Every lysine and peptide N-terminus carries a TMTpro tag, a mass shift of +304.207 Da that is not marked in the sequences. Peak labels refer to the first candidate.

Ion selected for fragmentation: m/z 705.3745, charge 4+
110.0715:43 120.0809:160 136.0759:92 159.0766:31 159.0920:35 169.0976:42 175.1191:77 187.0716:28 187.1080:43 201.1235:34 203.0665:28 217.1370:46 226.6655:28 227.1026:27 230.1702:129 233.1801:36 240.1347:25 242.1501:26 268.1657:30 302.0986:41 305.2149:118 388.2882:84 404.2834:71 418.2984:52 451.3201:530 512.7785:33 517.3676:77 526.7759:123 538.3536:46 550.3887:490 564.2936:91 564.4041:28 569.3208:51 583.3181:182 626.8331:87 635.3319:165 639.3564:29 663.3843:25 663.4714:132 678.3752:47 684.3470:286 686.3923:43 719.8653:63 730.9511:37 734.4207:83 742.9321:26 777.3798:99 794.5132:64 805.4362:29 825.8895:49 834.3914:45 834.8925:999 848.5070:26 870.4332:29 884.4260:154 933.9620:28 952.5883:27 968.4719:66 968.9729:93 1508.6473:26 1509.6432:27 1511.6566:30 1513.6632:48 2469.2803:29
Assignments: b13²⁺ (834.8925) | y1 (451.3201) | y2 (550.3887) | b10²⁺ (684.3470) | b8²⁺ (583.3181) | Imm-F (120.0809) | b14²⁺ (884.4260) | y3 (663.4714) | b7²⁺ (526.7759) | whole tag (305.2149) | b12²⁺ (777.3798) | b16-NH3²⁺ (968.9729) | b9²⁺ (626.8331) | b16-H2O²⁺ (968.4719) | y4 (794.5132) | b11²⁺ (719.8653) | b13-H2O²⁺ (825.8895) | internal-VS (187.1080) | internal-VS-H2O (169.0976) | internal-DAD (302.0986) | internal-IS (201.1235) | internal-GT (159.0766) | internal-SD (203.0665) | b15²⁺ (933.9620) | internal-DA (187.0716) | y6 (952.5883)
Candidate: NRDGGTFISDADDVVSAMIVK (prob. 0.99)
Modified residues: only the fixed ones; Intensity explained: 68%; Protein: Protein IWS1 homolog (IWS1, Q96ST2); Residues: 546-566; Protein's organism: Homo sapiens; Measured neutral mass: 2817.469 Da

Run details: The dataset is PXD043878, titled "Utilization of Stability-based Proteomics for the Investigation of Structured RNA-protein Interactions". Species of origin: Homo sapiens. The sample: strain: LNCaP; material: nuclear lysate. Digest: trypsin. The mass spectrometer used was Orbitrap Exploris 480, with HCD as the fragmentation method.